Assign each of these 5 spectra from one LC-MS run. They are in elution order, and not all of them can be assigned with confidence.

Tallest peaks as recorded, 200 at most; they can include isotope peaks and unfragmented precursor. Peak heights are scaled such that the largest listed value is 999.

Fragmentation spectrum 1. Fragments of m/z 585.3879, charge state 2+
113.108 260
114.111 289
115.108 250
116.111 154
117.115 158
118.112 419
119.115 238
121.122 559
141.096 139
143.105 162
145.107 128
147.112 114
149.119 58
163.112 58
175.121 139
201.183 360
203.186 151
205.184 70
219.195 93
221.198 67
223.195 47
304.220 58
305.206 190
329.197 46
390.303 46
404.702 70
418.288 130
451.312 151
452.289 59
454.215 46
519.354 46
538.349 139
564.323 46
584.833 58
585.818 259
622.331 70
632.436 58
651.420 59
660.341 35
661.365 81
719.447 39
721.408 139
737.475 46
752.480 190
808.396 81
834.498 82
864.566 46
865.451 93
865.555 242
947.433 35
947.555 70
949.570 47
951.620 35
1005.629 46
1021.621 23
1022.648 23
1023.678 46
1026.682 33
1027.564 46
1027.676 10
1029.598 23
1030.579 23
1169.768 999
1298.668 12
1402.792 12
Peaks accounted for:
- 175.121: y1 +R
- 538.349: y4 +LLH
- 651.420: y5 +L
- 519.354: b2 +(itraq8)-TL
- 632.436: b3 +L
- 113.108: reporter ion
- 114.111: reporter ion
- 115.108: reporter ion
- 116.111: reporter ion
- 117.115: reporter ion
- 118.112: reporter ion
- 119.115: reporter ion
- 121.122: reporter ion
Peptide call: (itraq8)-TLLLLHR (0.40) or (itraq8)-TLILLHR (0.40)
I/L variants: identical fragment masses.
Measured neutral mass: 1168.761 Da

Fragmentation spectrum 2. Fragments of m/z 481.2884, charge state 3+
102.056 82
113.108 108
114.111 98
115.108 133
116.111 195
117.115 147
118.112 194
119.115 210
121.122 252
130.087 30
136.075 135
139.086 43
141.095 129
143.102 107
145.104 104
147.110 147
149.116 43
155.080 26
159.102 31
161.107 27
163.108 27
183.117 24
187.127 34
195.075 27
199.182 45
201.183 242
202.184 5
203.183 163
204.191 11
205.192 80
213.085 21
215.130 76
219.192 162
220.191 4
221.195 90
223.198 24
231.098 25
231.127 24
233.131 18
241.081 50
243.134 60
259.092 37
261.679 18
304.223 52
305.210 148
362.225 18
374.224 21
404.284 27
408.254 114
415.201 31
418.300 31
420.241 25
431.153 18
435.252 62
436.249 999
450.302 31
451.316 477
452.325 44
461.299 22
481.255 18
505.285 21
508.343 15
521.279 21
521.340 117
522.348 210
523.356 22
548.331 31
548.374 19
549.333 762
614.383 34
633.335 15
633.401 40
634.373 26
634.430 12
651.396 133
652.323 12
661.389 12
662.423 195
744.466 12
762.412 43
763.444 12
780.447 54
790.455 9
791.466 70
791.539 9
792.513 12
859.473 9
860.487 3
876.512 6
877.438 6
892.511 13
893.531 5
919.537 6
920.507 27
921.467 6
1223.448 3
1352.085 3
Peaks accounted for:
- 451.316: y1 +K(itraq8)
- 522.348: y2 +A
- 261.679: y2++
- 651.396: y3 +E
- 780.447: y4 +E
- 893.531: y5 +I
- 436.249: b1 +(itraq8)-M
- 549.333: b2 +I
- 662.423: b3 +I
- 791.466: b4 +E
- 920.507: b5 +E
- 634.373: y3-NH3
- 876.512: y5-NH3
- 408.254: a1
- 521.340: a2
- 634.430: a3
- 892.511: a5
- 231.098: int. EE-CO
- 241.081: int. EE-H2O
- 243.134: int. IE
- 259.092: int. EE
- 102.056: imm(E)
- 305.210: tag ion
- 113.108: reporter ion
- 114.111: reporter ion
- 115.108: reporter ion
- 116.111: reporter ion
- 117.115: reporter ion
- 118.112: reporter ion
- 119.115: reporter ion
- 121.122: reporter ion
- 523.356: y2 isotope
Peptide call: (itraq8)-MIIEEAK(itraq8) (0.90) or (itraq8)-MLLEEAK(itraq8) (0.10)
I/L variants: identical fragment masses.
Mass error: -2.6 ppm | Explained intensity: 65% | Measured neutral mass: 1440.843 Da

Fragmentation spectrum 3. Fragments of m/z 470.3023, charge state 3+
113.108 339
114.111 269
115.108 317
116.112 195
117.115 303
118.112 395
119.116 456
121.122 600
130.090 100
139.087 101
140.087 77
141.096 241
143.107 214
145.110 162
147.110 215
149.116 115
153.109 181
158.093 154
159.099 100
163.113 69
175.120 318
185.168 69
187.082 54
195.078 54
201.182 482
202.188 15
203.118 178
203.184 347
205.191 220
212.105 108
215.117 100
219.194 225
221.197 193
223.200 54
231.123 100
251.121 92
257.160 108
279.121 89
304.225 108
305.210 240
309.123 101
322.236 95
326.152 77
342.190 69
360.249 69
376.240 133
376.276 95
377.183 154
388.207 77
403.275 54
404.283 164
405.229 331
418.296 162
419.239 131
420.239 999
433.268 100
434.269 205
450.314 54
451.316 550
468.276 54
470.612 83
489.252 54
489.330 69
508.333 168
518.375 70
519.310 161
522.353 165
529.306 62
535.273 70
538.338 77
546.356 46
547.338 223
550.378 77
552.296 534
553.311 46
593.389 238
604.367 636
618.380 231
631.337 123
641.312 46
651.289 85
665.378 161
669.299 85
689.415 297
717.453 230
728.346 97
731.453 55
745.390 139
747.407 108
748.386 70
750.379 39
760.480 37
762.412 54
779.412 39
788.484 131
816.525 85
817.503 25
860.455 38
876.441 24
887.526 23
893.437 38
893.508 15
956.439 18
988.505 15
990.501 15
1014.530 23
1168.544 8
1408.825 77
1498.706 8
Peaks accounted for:
- 451.316: y1 +K(itraq8)
- 522.353: y2 +A
- 593.389: y3 +A
- 403.275: y5++ +LV
- 489.330: b2 +(itraq8)-AL
- 604.367: b3 +D
- 717.453: b4 +L
- 816.525: b5 +V
- 508.333: y7-H2O++
- 305.210: tag ion
- 113.108: reporter ion
- 114.111: reporter ion
- 115.108: reporter ion
- 116.112: reporter ion
- 117.115: reporter ion
- 118.112: reporter ion
- 119.116: reporter ion
- 121.122: reporter ion
Peptide call: (itraq8)-ALDLVAAK(itraq8) (0.95)
Mass error: -4.3 ppm | Explained intensity: 32% | Measured neutral mass: 1407.885 Da

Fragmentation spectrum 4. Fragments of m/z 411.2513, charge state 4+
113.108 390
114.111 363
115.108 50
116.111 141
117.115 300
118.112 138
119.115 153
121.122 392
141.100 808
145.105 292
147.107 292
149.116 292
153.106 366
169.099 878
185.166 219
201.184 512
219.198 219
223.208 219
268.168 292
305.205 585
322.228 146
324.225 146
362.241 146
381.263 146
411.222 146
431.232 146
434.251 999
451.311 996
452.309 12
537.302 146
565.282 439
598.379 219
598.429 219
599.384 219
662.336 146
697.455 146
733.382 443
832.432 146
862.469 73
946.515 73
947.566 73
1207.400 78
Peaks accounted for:
- 451.311: y1 +K(itraq8)
- 598.379: y2 +F
- 697.455: y3 +V
- 434.251: b1 +(itraq8)-E
- 565.282: b2 +M
- 662.336: b3 +P
- 733.382: b4 +A
- 832.432: b5 +V
- 537.302: a2
- 113.108: reporter ion
- 114.111: reporter ion
- 115.108: reporter ion
- 116.111: reporter ion
- 117.115: reporter ion
- 118.112: reporter ion
- 119.115: reporter ion
- 121.122: reporter ion
Peptide call: (itraq8)-EMPAVLVFK(itraq8) (0.99)
Mass error: -1.5 ppm | Explained intensity: 46% | Measured neutral mass: 1640.976 Da

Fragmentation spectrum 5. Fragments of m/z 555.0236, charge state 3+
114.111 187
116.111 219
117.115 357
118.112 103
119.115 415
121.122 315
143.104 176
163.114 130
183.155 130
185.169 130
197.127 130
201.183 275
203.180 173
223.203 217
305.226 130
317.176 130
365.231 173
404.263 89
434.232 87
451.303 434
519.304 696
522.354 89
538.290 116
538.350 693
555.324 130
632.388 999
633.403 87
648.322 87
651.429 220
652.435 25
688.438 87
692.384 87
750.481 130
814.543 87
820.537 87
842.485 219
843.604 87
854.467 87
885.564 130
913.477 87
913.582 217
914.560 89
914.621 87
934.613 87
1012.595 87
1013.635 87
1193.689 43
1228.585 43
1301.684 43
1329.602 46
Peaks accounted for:
- 538.350: y2 +SK(itraq8)
- 651.429: y3 +L
- 934.613: y6 +LAV
- 519.304: b2 +(itraq8)-VD
- 632.388: b3 +L
- 114.111: reporter ion
- 116.111: reporter ion
- 117.115: reporter ion
- 118.112: reporter ion
- 119.115: reporter ion
- 121.122: reporter ion
- 652.435: y3 isotope
Peptide call: (itraq8)-VDLPLAVLSK(itraq8) (0.99)
Mass error: -3.1 ppm | Explained intensity: 48% | Measured neutral mass: 1662.049 Da

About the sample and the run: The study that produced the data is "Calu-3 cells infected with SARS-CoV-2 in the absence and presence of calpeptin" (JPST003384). Species sampled: Homo sapiens. Sample details: strain: Calu-3; material: cells. The proteins underwent trypsin digestion. Spectrometer: TripleTOF 5600.